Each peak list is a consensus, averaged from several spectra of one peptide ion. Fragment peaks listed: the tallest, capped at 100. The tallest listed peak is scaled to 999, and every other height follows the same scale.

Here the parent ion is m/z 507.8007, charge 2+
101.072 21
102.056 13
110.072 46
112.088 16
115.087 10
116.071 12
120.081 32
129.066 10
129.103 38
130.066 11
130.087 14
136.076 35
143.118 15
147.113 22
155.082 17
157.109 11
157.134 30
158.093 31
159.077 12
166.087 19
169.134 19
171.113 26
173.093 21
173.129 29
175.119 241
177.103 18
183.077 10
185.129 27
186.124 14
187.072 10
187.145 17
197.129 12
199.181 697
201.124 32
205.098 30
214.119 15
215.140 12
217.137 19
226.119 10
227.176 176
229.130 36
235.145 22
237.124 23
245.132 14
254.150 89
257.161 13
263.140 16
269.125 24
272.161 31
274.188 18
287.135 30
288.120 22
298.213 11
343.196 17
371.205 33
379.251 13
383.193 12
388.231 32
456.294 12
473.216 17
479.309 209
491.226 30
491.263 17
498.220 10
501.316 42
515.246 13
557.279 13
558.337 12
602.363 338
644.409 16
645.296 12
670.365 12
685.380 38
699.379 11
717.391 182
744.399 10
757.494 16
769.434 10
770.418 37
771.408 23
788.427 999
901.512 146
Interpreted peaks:
175.12 y1 +R
274.19 y2 +V
388.23 y3 +N
501.32 y4 +L
602.36 y5 +T
717.39 y6 +D
788.43 y7 +A
901.51 y8 +I
227.18 b2 +II
298.21 b3 +A
157.11 y1-H2O
158.09 y1-NH3
257.16 y2-NH3
371.21 y3-NH3
699.38 y6-H2O
770.42 y7-H2O
771.41 y7-NH3
199.18 a2
157.13 internal-IA-CO
159.08 internal-AD-CO
185.13 internal-IA
186.12 internal-NV-CO
187.07 internal-AD
187.15 internal-TL-CO
197.13 internal-TL-H2O
214.12 internal-NV
215.14 internal-TL
288.12 internal-ADT
112.09 imm(R-NH3)
Hits: {"IIADTLNVR": "99%"}
Modifications: none | Molecular formula: C44H79N13O14 | Monoisotopic mass: 1013.5869 Da | Backbone bonds with an ion: 8 of 8 | Order taken from the database: none

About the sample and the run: The sample was obtained from Escherichia coli. Fragmentation used: HCD.